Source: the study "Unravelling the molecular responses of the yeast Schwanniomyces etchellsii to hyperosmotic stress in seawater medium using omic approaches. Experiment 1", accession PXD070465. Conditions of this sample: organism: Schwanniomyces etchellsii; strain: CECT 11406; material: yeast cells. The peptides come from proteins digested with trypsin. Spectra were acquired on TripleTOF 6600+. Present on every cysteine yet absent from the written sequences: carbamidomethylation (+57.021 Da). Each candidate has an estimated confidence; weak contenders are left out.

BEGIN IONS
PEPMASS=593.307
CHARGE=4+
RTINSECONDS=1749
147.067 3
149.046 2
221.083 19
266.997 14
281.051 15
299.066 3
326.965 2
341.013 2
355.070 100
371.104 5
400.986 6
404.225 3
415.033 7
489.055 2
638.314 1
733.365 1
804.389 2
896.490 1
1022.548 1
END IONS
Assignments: 804.389 y8+
Ranking:
1) SGLARPDLETIWNLADGDNKGK (confidence 60%)
2) another sequence or form (confidence 40%)
Neutral mass: 2369.199 Da